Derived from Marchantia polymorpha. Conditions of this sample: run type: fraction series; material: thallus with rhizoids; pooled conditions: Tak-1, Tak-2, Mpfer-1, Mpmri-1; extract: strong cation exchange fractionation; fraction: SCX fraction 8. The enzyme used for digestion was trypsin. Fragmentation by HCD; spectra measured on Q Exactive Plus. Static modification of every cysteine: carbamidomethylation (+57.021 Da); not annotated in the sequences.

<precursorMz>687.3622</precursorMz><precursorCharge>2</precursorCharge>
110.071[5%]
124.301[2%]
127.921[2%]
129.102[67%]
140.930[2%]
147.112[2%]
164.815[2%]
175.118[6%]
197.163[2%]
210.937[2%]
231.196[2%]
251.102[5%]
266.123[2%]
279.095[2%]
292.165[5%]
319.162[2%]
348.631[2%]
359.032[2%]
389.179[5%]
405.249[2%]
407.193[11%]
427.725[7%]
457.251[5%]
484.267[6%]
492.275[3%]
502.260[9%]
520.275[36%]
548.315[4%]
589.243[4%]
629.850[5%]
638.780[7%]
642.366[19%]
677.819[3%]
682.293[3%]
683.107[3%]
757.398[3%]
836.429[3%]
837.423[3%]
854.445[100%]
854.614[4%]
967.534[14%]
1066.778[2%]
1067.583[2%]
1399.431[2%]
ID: DYKIPDGKPANR
Conf.: 0.99
PTMs: none; Precursor mass error: -0.0 ppm; Explained intensity: 66%; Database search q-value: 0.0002; From protein: inorganic diphosphatase (AXG93_2210s1200, A0A176VZA4); Position in protein: 698-709; Organism: Marchantia polymorpha; Order taken from the database: G7-K8, P9-N11
What each peak is: y1 = 175.118; y4 = 457.251; y6 = 642.366; y7 = 757.398; y8 = 854.445; y8²⁺ = 427.725; y9 = 967.534; y9²⁺ = 484.267; y10²⁺ = 548.315; y11²⁺ = 629.850; b2 = 279.095; b3 = 407.193; b4 = 520.275; y8-H2O = 836.429; y8-NH3 = 837.423; b3-H2O = 389.179; b4-H2O = 502.260; a2 = 251.102; internal-YK = 292.165; internal-YKI = 405.249